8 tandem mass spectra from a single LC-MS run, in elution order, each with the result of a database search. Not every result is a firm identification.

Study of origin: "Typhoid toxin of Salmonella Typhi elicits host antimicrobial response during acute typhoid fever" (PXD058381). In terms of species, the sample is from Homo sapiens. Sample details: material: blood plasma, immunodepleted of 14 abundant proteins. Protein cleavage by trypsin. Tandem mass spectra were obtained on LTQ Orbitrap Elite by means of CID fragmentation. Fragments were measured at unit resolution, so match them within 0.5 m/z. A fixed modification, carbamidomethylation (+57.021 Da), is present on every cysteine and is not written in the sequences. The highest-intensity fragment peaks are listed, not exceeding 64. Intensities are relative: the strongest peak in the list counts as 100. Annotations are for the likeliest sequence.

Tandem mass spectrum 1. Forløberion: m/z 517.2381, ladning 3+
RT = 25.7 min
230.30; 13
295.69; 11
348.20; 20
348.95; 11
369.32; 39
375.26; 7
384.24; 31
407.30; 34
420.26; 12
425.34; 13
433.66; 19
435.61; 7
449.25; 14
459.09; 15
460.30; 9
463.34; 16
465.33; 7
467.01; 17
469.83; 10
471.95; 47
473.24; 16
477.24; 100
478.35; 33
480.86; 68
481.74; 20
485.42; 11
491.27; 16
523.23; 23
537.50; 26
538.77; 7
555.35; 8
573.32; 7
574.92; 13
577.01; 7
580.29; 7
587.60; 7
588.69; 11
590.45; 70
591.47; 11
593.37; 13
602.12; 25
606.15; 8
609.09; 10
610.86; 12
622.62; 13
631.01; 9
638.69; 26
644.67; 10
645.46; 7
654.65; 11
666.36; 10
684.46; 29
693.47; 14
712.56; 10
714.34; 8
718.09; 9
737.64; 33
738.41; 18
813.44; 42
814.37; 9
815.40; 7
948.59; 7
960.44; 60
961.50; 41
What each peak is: 348.20 = y3 +SNK | 477.24 = y4 +E | 590.45 = y5 +I | 737.64 = y6 +F | 369.32 = y6++ | 555.35 = b5 | 684.46 = b6 +E | 813.44 = b7 +E | 407.30 = b7++ | 960.44 = b8 +F | 480.86 = b8++ | 537.50 = b9++ +I | 602.12 = b10++ +E | 573.32 = y5-NH3 | 666.36 = b6-H2O | 471.95 = b8-H2O++ | 693.47 = b12-H2O++ | 478.35 = y4 M+1 | 591.47 = y5 M+1 | 814.37 = b7 M+1 | 961.50 = b8 M+1
ID: VN[Ammonia-loss]KDDEEFIESNK (leaning)
Precursor neutral mass: 1548.692 Da

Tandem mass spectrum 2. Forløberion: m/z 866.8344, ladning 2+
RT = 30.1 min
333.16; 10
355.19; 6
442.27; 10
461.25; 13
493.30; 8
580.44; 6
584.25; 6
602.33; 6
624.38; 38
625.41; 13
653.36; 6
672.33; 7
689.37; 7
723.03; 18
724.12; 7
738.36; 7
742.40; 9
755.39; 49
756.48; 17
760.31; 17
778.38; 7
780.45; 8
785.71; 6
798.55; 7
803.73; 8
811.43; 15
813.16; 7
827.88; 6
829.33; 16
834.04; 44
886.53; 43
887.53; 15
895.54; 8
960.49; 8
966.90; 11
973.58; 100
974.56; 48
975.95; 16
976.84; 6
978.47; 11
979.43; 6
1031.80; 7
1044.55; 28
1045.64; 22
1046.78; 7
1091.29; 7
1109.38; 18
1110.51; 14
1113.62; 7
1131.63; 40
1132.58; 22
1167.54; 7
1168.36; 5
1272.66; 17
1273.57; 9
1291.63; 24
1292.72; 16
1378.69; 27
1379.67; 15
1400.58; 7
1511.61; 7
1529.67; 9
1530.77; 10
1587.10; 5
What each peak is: 333.16 = y3 +EGK | 461.25 = y4 +Q | 624.38 = y5 +Y | 755.39 = y6 +M | 886.53 = y7 +M | 973.58 = y8 +S | 1044.55 = y9 +A | 1131.63 = y10 +S | 1291.63 = y11 +C | 1378.69 = y12 +S | 355.19 = b4 | 442.27 = b5 +S | 602.33 = b6 +C | 689.37 = b7 +S | 760.31 = b8 +A | 978.47 = b10 +SM | 1109.38 = b11 +M | 1272.66 = b12 +Y | 1400.58 = b13 +Q | 1529.67 = b14 +E | 738.36 = y6-NH3 | 1113.62 = y10-H2O | 584.25 = b6-H2O | 672.33 = b7-NH3 | 742.40 = b8-H2O | 829.33 = b9-H2O | 960.49 = b10-H2O | 1511.61 = b14-H2O | 625.41 = y5 M+1 | 756.48 = y6 M+1 | 887.53 = y7 M+1 | 974.56 = y8 M+1 | 979.43 = b10 M+1 | 1045.64 = y9 M+1 | 1110.51 = b11 M+1 | 1132.58 = y10 M+1 | 1292.72 = y11 M+1 | 1379.67 = y12 M+1 | 1530.77 = b14 M+1
ID: AD[Dehydrated]GESCSASMMYQEGK (leaning) or ADGE[Dehydrated]SCSASMMYQEGK (doubtful)
The peaks do not settle the modification site.
Protein's organism: Homo sapiens
Precursor neutral mass: 1731.654 Da

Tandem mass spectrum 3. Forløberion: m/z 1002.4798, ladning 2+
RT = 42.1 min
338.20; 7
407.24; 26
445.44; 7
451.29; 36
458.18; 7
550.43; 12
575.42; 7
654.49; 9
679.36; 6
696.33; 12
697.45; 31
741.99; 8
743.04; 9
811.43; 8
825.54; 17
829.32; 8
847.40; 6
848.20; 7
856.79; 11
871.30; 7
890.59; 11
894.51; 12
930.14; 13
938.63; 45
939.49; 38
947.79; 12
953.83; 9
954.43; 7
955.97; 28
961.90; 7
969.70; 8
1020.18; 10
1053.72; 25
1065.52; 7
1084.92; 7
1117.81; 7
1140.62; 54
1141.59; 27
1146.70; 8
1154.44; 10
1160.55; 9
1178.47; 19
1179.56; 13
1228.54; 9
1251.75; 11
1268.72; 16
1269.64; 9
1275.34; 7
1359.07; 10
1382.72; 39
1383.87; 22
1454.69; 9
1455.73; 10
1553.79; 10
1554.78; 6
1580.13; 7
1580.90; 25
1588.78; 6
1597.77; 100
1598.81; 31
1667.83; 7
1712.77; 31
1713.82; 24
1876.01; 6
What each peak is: 338.20 = y2 +YR | 451.29 = y3 +L | 550.43 = y4 +V | 697.45 = y5 +F | 825.54 = y6 +Q | 1053.72 = y8 +NN | 1140.62 = y9 +S | 1268.72 = y10 +Q | 1382.72 = y11 +N | 1597.77 = y13 +SQ | 1712.77 = y14 +N[Deamidated] | 1876.01 = y15 +Y | 938.63 = y15++ | 407.24 = b3 +KYN[Deamidated] | 1065.52 = b9 | 1179.56 = b10 +N | 654.49 = b11++ +Q | 1454.69 = b12 +F | 1553.79 = b13 +V | 679.36 = y5-H2O | 1251.75 = y10-NH3 | 847.40 = b7-NH3 | 1141.59 = y9 M+1 | 1269.64 = y10 M+1 | 1383.87 = y11 M+1 | 1455.73 = b12 M+1 | 1554.78 = b13 M+1 | 1598.81 = y13 M+1 | 1713.82 = y14 M+1
ID: KYN[Deamidated]SQNQSNNQFVLYR (leaning) or KYNSQN[Deamidated]QSNNQFVLYR (doubtful) or KYNSQ[Deamidated]NQSNNQFVLYR (doubtful)
The peaks do not settle the modification site.
Protein's organism: Homo sapiens
Precursor neutral mass: 2002.945 Da

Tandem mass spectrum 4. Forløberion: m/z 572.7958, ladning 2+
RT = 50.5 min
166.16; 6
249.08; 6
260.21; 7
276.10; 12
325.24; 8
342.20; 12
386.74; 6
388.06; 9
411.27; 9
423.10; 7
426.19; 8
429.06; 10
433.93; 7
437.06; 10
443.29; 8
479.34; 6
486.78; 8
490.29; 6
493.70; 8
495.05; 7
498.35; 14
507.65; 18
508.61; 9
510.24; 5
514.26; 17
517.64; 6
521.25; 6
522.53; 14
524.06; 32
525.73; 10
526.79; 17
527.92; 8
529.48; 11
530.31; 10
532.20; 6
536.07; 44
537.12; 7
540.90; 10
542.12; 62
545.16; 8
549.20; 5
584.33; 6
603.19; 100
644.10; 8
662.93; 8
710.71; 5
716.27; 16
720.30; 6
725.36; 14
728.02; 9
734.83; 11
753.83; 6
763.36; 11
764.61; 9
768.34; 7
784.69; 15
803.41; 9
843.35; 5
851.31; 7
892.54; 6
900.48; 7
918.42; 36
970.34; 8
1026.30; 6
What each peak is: 276.10 = y2 +TR | 603.19 = y5 +PS[Formyl]D | 716.27 = y6 +L | 803.41 = y7 +S | 918.42 = y8 +D | 342.20 = b3 +LLD | 429.06 = b4 +S | 542.12 = b5 +L | 970.34 = b9 | 900.48 = y8-H2O | 411.27 = b4-H2O | 851.31 = b8-H2O | 514.26 = a5
ID: LLDSLPS[Formyl]DTR (fairly confident)
Intensity explained: 38%
Cleavages seen: 6 of 9
Protein's organism: Homo sapiens
Precursor neutral mass: 1143.577 Da

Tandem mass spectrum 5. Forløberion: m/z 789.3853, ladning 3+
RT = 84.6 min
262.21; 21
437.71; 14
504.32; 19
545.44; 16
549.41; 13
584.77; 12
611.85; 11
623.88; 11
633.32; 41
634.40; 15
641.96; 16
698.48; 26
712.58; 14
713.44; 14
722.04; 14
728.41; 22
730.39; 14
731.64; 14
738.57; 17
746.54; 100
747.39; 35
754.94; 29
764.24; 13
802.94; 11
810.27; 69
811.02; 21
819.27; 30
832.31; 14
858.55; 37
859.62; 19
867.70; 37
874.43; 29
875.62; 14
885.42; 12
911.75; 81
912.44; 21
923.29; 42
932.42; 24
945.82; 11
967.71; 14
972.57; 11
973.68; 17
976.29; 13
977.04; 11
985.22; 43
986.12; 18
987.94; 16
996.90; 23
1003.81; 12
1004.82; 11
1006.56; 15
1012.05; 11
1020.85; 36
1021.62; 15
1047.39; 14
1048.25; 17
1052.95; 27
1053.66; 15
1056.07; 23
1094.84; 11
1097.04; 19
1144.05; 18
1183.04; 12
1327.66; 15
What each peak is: 262.21 = y2 +SR | 504.32 = y4 +EI | 633.32 = y5 +E | 746.54 = y6 +L | 874.43 = y7 +Q | 611.85 = y10++ +SNF | 754.94 = y13++ +NN[Deamidated]G | 819.27 = y14++ +Q | 911.75 = y16++ +NA | 985.22 = y17++ +F | 1020.85 = y18++ +A | 1056.07 = y19++ +A | 545.44 = b6 | 730.39 = b8 +NA | 858.55 = b9 +Q | 972.57 = b10 +N | 867.70 = b17++ | 932.42 = b18++ +E | 996.90 = b19++ +E | 1052.95 = b20++ +I | 728.41 = y6-H2O | 1327.66 = b14-H2O | 923.29 = b18-H2O++ | 634.40 = y5 M+1 | 747.39 = y6 M+1 | 859.62 = b9 M+1 | 875.62 = y7 M+1
ID: AALAAFNAQNN[Deamidated]GSNFQLEEISR (fairly confident) or AALAAFNAQN[Deamidated]NGSNFQLEEISR (doubtful)
The peaks do not settle the modification site.
Intensity explained: 58%
Cleavages seen: 14 of 21
Protein's organism: Homo sapiens
Precursor neutral mass: 2365.134 Da

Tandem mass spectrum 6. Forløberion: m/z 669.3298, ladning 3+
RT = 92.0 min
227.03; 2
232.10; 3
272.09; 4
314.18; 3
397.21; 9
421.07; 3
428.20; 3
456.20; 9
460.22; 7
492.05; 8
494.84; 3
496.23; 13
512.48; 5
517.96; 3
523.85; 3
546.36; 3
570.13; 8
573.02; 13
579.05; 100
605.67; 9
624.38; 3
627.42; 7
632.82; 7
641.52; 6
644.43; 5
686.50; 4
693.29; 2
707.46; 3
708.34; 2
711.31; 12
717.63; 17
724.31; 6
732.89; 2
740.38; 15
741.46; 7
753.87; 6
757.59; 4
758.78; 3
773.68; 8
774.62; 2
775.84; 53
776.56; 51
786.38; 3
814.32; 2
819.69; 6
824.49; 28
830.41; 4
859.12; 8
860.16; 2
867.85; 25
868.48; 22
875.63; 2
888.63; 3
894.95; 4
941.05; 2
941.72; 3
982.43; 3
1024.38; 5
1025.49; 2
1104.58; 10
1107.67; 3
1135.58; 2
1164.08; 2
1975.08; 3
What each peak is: 232.10 = y2 +GR | 460.22 = y4 +LD | 644.43 = y6 +AL | 982.43 = y9 +PLQ | 492.05 = y9++ | 570.13 = y10++ +R | 605.67 = y11++ +A | 775.84 = y14++ +PDE | 819.69 = y15++ +S | 867.85 = y16++ +P | 579.05 = y16+++ | 272.09 = b2 +CQ[Ammonia-loss] | 456.20 = b4 +PS | 1024.38 = b9 | 717.63 = b13++ | 830.41 = b15++ +LL | 627.42 = y6-NH3 | 859.12 = y16-H2O++ | 428.20 = a4 | 573.02 = y5 or y16-H2O+++ | 1025.49 = b9 M+1
ID: CQ[Ammonia-loss]PSPDEARPLQALLDGR (leaning)
Precursor neutral mass: 2004.968 Da

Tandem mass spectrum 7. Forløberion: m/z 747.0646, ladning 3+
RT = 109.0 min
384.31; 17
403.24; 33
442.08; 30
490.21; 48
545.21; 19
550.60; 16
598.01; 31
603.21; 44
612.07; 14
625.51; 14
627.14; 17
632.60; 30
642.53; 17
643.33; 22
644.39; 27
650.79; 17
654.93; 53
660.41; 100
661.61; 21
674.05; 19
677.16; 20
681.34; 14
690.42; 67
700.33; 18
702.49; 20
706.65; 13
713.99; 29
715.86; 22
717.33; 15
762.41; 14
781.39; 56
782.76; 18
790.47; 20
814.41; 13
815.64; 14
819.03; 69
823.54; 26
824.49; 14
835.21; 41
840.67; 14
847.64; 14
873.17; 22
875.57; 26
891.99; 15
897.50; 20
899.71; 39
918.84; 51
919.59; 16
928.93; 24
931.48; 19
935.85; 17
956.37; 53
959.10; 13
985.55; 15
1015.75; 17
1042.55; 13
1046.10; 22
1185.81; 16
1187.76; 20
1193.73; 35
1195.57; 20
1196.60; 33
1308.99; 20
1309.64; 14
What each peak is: 403.24 = y3 +NNR | 490.21 = y4 +S | 603.21 = y5 +L | 660.41 = y6 +G | 931.48 = y9 +ASL | 835.21 = y16++ | 1195.57 = b12 | 654.93 = b13++ +L | 690.42 = b14++ +A | 790.47 = b16++ +SL | 819.03 = b17++ +G | 875.57 = b18++ +L | 918.84 = b19++ +S | 643.33 = y6-NH3 | 700.33 = b7-H2O | 781.39 = b16-H2O++ | 598.01 = y12-H2O++ or b12++
ID: [Formyl]-SLALGTFAHTPALASLGLSNNR (doubtful) or SLALGT[Formyl]FAHTPALASLGLSNNR (doubtful) or S[Formyl]LALGTFAHTPALASLGLSNNR (doubtful)
The peaks do not settle the modification site.
Precursor neutral mass: 2238.172 Da

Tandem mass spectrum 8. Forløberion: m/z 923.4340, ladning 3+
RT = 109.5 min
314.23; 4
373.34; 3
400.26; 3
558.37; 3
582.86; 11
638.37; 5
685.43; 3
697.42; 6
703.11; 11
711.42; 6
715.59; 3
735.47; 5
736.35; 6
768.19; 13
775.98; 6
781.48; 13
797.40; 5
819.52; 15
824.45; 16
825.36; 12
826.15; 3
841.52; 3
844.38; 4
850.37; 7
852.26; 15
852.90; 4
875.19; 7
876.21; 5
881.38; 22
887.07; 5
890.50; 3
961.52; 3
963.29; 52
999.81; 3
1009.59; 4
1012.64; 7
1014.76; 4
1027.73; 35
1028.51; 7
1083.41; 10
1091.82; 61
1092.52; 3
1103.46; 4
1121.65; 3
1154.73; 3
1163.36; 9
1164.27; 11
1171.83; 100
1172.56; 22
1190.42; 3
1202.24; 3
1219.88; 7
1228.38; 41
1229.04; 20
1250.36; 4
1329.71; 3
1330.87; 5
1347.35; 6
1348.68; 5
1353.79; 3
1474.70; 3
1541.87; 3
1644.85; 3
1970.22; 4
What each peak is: 736.35 = y6 | 1164.27 = y10 | 582.86 = y10++ | 711.42 = y12++ +QE | 768.19 = y13++ +I | 824.45 = y14++ +L | 963.29 = y16++ +NY | 1027.73 = y17++ +E | 685.43 = y17+++ | 1091.82 = y18++ +Q | 1171.83 = y19++ +C | 781.48 = y19+++ | 1228.38 = y20++ +L | 819.52 = y20+++ | 852.26 = y21+++ +V | 881.38 = y22+++ +S | 314.23 = b3 +[Formyl]-VSV | 844.38 = b7 | 1121.65 = b9 +NY | 961.52 = y8-NH3 | 638.37 = y11-H2O++ | 1163.36 = y19-NH3++ | 697.42 = b6-H2O | 1103.46 = b9-H2O | 1329.71 = b11-H2O | 1644.85 = b14-NH3 | 887.07 = b15-H2O++
ID: [Formyl]-VSVLCQENYLIQEGEEITCKDGR (doubtful)
Precursor neutral mass: 2767.280 Da